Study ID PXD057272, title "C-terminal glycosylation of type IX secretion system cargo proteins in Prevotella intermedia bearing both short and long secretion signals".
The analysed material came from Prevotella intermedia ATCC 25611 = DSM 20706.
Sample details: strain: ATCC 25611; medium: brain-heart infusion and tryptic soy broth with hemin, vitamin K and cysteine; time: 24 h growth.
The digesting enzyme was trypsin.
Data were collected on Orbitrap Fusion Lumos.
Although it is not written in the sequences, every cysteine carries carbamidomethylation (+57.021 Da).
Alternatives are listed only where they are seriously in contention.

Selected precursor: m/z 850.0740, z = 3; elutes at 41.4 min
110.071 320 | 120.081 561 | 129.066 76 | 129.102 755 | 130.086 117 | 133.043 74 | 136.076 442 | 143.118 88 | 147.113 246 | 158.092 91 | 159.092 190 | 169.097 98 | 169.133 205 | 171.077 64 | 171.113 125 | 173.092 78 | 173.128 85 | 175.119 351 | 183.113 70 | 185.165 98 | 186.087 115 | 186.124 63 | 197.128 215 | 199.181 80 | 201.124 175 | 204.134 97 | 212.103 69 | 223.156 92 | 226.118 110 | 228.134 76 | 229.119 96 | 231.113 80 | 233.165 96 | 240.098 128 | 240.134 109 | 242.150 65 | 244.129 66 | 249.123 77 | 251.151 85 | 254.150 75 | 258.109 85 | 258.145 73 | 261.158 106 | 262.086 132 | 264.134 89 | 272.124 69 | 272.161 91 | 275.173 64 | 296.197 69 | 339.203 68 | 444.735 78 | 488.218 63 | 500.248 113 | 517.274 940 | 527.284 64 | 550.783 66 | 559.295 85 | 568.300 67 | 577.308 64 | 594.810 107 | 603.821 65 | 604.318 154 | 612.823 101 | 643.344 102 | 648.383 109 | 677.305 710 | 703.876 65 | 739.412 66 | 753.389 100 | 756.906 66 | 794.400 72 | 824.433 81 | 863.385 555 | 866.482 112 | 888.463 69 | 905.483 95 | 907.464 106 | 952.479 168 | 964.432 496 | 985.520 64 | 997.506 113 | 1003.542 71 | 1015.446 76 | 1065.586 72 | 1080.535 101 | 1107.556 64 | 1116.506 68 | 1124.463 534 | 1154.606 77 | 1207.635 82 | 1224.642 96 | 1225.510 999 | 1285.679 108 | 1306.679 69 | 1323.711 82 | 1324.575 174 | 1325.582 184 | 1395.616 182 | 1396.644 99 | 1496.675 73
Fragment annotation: 175.119 [y1 +R], 517.274 [y5], 677.305 [y6 +C], 863.385 [y7 +W], 964.432 [y8 +T], 1124.463 [y9 +C], 1225.510 [y10 +T], 1324.575 [y11 +V], 1395.616 [y12 +A], 1496.675 [y13 +T], 171.077 [b1 +[+42.0106]-Q], 648.383 [b5], 905.483 [b7 +EQ], 577.308 [b9²⁺ +FT], 1224.642 [b10 +A], 612.823 [b10²⁺], 1323.711 [b11 +V], 158.092 [y1-NH3], 500.248 [y5-NH3], 888.463 [b7-NH3], 444.735 [b7-NH3²⁺], 568.300 [b9-H2O²⁺], 603.821 [b10-H2O²⁺], 1306.679 [b11-NH3], 703.876 [b12-H2O²⁺], 143.118 [internal AV-CO], 171.113 [internal AV], 173.092 [internal TA], 173.128 [internal VT-CO], 183.113 [internal VT-H2O], 201.124 [internal VT], 223.156 [internal HL-CO], 229.119 [internal VE], 231.113 [internal FT-H2O], 240.098 [internal EQ-H2O], 249.123 [internal FT], 251.151 [internal HL], 254.150 [internal TAV-H2O], 258.109 [internal EQ], 262.086 [internal TC], 272.161 [internal TAV], 110.071 [imm(H)], 120.081 [imm(F)], 133.043 [imm(C(cam))], 159.092 [imm(W)], 1325.582 [y11 iso1]
Sequence: [+42.0106]-QKHLVEQFTAVTCTWCPTGSR (confidence 0.25); alternatively another sequence or form (confidence 0.75)
Neutral mass: 2547.200 Da